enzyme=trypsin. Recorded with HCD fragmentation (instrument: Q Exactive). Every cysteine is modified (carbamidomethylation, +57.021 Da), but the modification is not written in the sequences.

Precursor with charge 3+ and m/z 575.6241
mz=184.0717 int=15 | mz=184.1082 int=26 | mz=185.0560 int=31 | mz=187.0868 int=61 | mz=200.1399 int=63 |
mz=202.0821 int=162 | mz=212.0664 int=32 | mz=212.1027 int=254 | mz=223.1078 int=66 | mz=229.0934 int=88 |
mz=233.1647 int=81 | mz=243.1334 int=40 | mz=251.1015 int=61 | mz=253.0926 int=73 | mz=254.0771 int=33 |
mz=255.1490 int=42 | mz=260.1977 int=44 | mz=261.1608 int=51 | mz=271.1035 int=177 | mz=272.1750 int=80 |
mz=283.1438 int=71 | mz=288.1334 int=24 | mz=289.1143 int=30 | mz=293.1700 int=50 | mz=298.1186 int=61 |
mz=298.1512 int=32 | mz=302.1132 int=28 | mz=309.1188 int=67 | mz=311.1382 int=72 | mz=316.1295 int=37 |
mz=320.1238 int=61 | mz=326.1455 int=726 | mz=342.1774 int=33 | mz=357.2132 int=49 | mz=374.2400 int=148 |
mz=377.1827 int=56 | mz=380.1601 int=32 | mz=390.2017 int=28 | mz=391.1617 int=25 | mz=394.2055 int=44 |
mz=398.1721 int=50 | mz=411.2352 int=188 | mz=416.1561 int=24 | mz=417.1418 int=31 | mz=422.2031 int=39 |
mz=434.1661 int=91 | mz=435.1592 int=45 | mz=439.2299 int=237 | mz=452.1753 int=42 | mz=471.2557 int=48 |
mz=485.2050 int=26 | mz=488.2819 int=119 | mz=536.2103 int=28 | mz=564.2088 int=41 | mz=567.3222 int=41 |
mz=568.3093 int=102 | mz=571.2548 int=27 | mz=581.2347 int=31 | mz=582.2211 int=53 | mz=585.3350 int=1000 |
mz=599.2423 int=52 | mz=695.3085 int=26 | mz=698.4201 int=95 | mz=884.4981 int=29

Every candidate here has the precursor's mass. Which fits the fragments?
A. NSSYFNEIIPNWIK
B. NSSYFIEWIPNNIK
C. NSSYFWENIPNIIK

Answer: B (NSSYFIEWIPNNIK). Compare the matched b and y ions: 5 for A, 11 for B and 5 for C.

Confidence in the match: firm
Fragment assignments: 585.3350 [y5] | 326.1455 [PNN internal] | 212.1027 [PN internal] | 439.2299 [IPNN internal] | 271.1035 [b3-18] | 202.0821 [b2] | 374.2400 [y3] | 488.2819 [y4] | 568.3093 [y5-17] | 698.4201 [y6] | 434.1661 [b4-18] | 229.0934 [NN internal] | 233.1647 [FI-28 internal] | 311.1382 [YF internal] | 283.1438 [YF-28 internal] | 223.1078 [SY-28 internal] | 251.1015 [SY internal] | 298.1186 [EW-18 internal] | 582.2211 [b5-17] | 599.2423 [b5] | 261.1608 [FI internal] | 398.1721 [SYF internal] | 293.1700 [y5(2+)] | 357.2132 [y3-17] | 471.2557 [y4-17] | 260.1977 [y2] | 452.1753 [b4] | 243.1334 [IE internal] | 316.1295 [EW internal] | 342.1774 [NNI internal] | 380.1601 [SYF-18 internal] | 581.2347 [b5-18] | 185.0560 [b2-17] | 289.1143 [b3] | 884.4981 [y7] | 390.2017 [FIE internal] | 571.2548 [a5] | 485.2050 [SSYF internal] | 184.1082 [PN-28 internal] | 695.3085 [b6-17] | 288.1334 [EW-28 internal] | 184.0717 [b2-18]